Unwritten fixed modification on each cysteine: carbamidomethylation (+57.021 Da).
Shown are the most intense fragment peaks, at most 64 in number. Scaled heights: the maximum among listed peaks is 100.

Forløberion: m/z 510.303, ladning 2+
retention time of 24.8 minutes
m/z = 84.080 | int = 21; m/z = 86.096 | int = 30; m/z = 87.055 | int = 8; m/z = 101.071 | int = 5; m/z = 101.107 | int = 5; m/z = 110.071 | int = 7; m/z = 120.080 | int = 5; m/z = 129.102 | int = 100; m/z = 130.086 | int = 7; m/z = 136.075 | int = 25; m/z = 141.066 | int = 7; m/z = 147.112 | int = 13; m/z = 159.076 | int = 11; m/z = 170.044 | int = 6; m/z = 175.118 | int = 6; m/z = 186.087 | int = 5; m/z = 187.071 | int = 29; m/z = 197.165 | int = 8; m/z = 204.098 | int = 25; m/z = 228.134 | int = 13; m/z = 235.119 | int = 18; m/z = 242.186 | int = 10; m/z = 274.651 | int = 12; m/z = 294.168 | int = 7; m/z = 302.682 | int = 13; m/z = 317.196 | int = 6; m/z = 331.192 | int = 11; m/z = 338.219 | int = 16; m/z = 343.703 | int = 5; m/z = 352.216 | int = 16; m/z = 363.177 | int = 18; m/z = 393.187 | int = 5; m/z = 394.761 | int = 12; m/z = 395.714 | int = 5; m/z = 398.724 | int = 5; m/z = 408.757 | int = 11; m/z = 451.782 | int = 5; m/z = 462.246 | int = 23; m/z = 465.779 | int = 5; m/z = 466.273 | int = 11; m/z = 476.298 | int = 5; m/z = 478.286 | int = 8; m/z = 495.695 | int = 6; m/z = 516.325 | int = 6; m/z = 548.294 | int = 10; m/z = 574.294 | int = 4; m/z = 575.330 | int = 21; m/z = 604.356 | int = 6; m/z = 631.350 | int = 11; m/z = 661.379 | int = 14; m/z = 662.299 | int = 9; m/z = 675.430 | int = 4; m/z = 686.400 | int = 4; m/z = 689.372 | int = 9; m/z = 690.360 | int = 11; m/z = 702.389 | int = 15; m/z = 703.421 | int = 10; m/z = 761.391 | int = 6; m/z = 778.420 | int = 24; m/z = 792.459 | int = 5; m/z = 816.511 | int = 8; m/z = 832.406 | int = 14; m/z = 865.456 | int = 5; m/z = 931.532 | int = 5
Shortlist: {"KIPHQVLNA": "99%"}
Formula: C46H78N14O12; Calculated monoisotopic mass: 1018.5924 Da; Bond coverage: 6 of 8; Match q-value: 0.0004; Source protein: Protein translocase subunit SecA (secA, A0A0T7APW0); Residues: 669-677; Species: Prevotella intermedia
Fragment matches: K-NH3 immonium 84.08, L/I immonium 86.10, N immonium 87.06, Q immonium 101.07, a1 101.11, H immonium 110.07, y2-H2O 186.09, y2-NH3 187.07, y2 204.10, b2 242.19, b5-NH3++ 294.17, b5++ 302.68, b6-NH3++ 343.70, b6++ 352.22, internal PHQ 363.18, b7++ 408.76, internal PHQV 462.25, b8++ 465.78, b4 476.30, internal PHQVL 575.33, b5 604.36, a6 675.43, b6-NH3 686.40, internal PHQVLN 689.37, b6 703.42, y7-NH3 761.39, y7 778.42, b7 816.51

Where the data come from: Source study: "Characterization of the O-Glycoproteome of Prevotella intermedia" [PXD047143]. Organism(s): Prevotella intermedia ATCC 25611 = DSM 20706. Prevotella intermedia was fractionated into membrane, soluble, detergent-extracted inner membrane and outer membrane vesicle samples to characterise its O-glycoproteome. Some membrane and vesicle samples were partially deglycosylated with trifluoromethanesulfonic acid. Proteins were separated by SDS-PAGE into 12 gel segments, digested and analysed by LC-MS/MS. Experimental condition: strain: ATCC 25611. The protease here was trypsin. Data were collected on Orbitrap Fusion Lumos.